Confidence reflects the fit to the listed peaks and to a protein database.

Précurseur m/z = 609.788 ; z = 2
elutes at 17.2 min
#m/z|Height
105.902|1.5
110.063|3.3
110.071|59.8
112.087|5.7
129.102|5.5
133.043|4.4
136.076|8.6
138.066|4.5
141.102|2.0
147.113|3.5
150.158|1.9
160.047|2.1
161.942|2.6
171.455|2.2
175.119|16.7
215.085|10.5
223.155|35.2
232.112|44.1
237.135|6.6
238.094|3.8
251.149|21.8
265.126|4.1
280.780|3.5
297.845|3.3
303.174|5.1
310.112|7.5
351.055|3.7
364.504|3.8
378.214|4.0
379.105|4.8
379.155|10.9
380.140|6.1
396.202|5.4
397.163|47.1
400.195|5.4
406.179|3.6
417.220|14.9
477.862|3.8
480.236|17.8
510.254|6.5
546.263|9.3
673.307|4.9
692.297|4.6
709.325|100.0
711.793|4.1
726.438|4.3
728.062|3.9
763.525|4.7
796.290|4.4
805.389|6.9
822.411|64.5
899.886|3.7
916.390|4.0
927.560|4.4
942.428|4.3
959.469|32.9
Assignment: C[Carbamidomethyl]VHIYENQR
Estimated probability: 0.99
Molecular formula: C51H79N17O16S; Calculated monoisotopic mass: 1217.5611 Da; Intensity explained: 82%; Precursor neutral mass: 1217.561 Da
Labelled peaks:
709.33: y5
822.41: y6
110.07: Imm-H
397.16: b3
232.11: a2
223.16: HI-CO internal
959.47: y7
251.15: HI internal
480.24: y7++
175.12: y1
417.22: y3
379.16: b3-H2O
546.26: y4
136.08: Imm-Y
805.39: y6-NH3
237.14: VH internal
510.25: b4
112.09: Imm-R-NH3
400.20: y3-NH3
303.17: y2
673.31: b5
692.30: y5-NH3
133.04: a1
942.43: y7-NH3
265.13: y4-NH3++
916.39: b7

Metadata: The sample: run type: standard. The fragmentation method was HCD. Sample: chemically synthesised peptides.